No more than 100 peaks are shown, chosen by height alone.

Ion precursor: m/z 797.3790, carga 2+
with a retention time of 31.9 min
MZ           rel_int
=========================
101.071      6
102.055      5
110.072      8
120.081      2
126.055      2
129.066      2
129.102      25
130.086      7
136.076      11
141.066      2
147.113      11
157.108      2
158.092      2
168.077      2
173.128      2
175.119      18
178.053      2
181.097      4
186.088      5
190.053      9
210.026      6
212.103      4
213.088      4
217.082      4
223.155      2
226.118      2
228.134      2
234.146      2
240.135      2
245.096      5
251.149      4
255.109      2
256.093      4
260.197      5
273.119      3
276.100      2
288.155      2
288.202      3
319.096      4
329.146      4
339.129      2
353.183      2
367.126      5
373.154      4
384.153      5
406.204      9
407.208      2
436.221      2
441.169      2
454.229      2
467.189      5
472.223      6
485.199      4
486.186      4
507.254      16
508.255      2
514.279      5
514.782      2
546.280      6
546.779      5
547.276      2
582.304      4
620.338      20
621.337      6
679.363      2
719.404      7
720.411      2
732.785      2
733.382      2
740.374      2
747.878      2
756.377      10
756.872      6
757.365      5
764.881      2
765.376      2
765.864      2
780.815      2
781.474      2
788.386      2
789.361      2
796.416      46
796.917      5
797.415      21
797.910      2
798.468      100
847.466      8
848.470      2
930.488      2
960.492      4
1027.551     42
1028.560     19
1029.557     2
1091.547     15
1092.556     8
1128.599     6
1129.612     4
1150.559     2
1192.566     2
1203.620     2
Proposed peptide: QGSETPM[+15.9949]QVLTGSSR (prob. 99%)
Molecular formula: C63H108N20O26S; Calculated mass: 1592.7464 Da; Precursor mass error: -1.9 ppm; Source protein: Centrosomal protein of 85 kDa-like (CEP85L, Q5SZL2); Protein positions: 333-347; Order not fixed by the main ion series: Q1-G2, E4-T5, P6-M7, G12-S14
Explained peaks:
ion	m/z
y1	175.119
y4	406.204
y5	507.254
y6	620.338
y7	719.404
y8	847.466
y10	1091.547
y10^2	546.280
b2	186.088
b3	273.119
y1-18	157.108
y10-64	1027.551
y10-64^2	514.279
y11-64	1128.599
b2-18	168.077
b3-18	255.109
b3-17	256.093
b4-18	384.153
b5-18	485.199
b5-17	486.186
a1	101.071
a2	158.092
internal PM[+15.9949]Q	373.154
internal PM[+15.9949]QV	472.223
immonium E	102.055
y4 M+1	407.208
y5 M+1	508.255
y10-64^2 M+1	514.782
y10^2 M+1	546.779
y10^2 M+2	547.276
y6 M+1	621.337
y7 M+1	720.411
y8 M+1	848.470
y10-64 M+1	1028.560
y10-64 M+2	1029.557
y10 M+1	1092.556
y11-64 M+1	1129.612

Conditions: The sample was sourced from Homo sapiens. Sample conditions: material: purified centrosomes; extract: centrosome fraction; method: nanoLC-MS/MS, Q Exactive. Enzyme: trypsin. MS2 fragmentation method: HCD.